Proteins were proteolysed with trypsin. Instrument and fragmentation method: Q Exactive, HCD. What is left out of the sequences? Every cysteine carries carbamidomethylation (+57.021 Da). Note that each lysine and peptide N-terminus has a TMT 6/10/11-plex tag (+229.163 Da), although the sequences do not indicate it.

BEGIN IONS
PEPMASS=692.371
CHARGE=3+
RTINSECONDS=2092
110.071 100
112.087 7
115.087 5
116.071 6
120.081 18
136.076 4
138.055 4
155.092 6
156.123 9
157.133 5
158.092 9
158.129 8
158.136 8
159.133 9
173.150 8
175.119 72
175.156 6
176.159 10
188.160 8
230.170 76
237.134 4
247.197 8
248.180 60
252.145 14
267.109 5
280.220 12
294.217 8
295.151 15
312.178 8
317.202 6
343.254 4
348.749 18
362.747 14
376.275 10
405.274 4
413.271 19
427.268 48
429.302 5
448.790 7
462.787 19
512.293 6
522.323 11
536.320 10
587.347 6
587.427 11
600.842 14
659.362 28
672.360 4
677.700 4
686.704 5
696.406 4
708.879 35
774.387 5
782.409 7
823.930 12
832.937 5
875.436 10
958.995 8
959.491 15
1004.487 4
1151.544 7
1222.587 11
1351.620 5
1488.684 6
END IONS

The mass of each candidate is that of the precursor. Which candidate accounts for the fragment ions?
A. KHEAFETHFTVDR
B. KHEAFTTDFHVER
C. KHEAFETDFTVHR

C
Matched b and y ions: 15 for A, 12 for B and 21 for C.

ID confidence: 0.99
Fragment matches: 175.119 is y1, 312.178 is y2, 512.293 is y4, 659.362 is y5, 774.387 is y6, 875.436 is y7, 1004.487 is y8, 1151.544 is y9, 1222.587 is y10, 1351.620 is y11, 1488.684 is y12, 587.427 is b1, 294.217 is b1++, 362.747 is b2++, 427.268 is b3++, 462.787 is b4++, 536.320 is b5++, 600.842 is b6++, 708.879 is b8++, 782.409 is b9++, 832.937 is b10++, 158.092 is y1-NH3, 295.151 is y2-NH3, 823.930 is b10-H2O++, 686.704 is precursor-NH3+++, 237.134 is internal VH, 267.109 is internal HE, 110.071 is imm H, 112.087 is imm R-NH3, 120.081 is imm F, 230.170 is whole tag